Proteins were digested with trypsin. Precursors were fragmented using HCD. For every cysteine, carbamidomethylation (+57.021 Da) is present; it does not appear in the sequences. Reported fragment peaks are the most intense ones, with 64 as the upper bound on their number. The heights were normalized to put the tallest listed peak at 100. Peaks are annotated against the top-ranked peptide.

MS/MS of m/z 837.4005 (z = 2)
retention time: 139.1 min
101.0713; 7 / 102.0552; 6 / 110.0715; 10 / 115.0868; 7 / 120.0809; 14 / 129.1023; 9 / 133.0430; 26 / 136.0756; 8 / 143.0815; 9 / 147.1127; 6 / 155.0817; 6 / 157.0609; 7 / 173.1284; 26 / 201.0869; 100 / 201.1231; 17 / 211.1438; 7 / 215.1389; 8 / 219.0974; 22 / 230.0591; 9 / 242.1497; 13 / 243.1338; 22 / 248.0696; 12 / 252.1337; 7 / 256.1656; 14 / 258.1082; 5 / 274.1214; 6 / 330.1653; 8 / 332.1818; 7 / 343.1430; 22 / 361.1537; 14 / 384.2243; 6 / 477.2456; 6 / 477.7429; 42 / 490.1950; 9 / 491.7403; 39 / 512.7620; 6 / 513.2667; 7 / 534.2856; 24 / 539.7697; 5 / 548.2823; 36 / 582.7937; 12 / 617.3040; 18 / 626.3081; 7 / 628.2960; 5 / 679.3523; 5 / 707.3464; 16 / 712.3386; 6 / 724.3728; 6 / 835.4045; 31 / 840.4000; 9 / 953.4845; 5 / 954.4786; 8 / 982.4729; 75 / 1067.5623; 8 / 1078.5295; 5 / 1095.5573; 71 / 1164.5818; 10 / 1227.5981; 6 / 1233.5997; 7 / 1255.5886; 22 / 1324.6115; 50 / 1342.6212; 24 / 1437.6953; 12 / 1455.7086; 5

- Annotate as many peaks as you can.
  y2 219.10, y3 332.18, b2 143.08, b3 256.17, b4 384.22, b5 513.27, b7 707.35, b8 835.40, b9 982.47, b9++ 491.74, b10 1095.56, b10++ 548.28, b11 1255.59, b11++ 628.30, b12 1342.62, b13 1455.71, y2-H2O 201.09, b10-NH3 1078.53, b10-NH3++ 539.77, b12-H2O 1324.61, b13-H2O 1437.70, a2 115.09, a7 679.35, a9 954.48, a10 1067.56, a11 1227.60, internal SI-CO 173.13, internal SI 201.12, internal IE-CO 215.14, internal CS-H2O 230.06, internal LQ 242.15, internal IE 243.13, internal CS 248.07, internal QE 258.11, internal LC 274.12, internal SIE 330.17, internal LCS-H2O 343.14, internal LCS 361.15, internal CSIE 490.20, immonium Q 101.07, immonium E 102.06, immonium H 110.07, immonium F 120.08, immonium C(cam) 133.04

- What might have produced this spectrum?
  AALQEGHQFLCSIEA, very strong, 99%

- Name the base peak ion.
  m/z 201.0869 = y2-H2O; the last 2 residues (EA), charge 1+ after loss of water.

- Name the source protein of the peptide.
  Bis(5'-nucleosyl)-tetraphosphatase [asymmetrical] (NUDT2, P50583), residues 133 to 147.

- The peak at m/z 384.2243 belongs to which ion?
  The identity of the m/z 384.2243 peak is b4: the first 4 residues (AALQ), charge 1+.

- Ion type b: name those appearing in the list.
  b2, b3, b4, b5, b7, b8, b9, b10, b11, b12 and b13.